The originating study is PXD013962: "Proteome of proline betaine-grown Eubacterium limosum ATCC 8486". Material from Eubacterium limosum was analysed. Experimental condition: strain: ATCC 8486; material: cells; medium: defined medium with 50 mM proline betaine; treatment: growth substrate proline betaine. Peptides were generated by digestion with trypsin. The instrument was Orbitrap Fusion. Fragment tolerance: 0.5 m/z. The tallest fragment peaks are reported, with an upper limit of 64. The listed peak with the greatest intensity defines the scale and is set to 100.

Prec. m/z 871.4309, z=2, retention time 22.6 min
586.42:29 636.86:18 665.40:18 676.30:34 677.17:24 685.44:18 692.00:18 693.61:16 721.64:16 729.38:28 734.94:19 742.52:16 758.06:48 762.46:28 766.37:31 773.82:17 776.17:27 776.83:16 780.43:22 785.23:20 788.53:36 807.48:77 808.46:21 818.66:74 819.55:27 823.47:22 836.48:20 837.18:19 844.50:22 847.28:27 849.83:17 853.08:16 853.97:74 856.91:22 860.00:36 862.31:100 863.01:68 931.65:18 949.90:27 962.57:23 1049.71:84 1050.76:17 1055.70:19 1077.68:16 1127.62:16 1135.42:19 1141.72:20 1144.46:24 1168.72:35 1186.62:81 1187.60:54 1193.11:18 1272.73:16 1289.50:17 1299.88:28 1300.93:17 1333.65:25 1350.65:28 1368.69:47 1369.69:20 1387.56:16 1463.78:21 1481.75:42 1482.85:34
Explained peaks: 665.40: a6; 693.61: b6; 758.06: y13++; 762.46: b7-H2O; 780.43: b7; 862.31: p-H2O++; 962.57: y8; 1049.71: y9; 1050.76: y9 isotope; 1055.70: b9; 1168.72: b10; 1186.62: y10; 1187.60: y10 isotope; 1299.88: y11; 1300.93: y11 isotope; 1350.65: b12-H2O; 1368.69: b12; 1369.69: b12 isotope; 1463.78: b13-H2O; 1481.75: b13; 1482.85: b13 isotope
Rank 1: LNNTLHSDC[Carbamidomethyl]IAEINK
Confidence in the match: 0.99
Alternative assignments: none
Share of listed intensity explained: 41% | Bonds covered: 9 of 14 | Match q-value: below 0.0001 | Order not fixed by the main ion series: L1-N2, N3-T4, D8-C9, A11-E12, N14-K15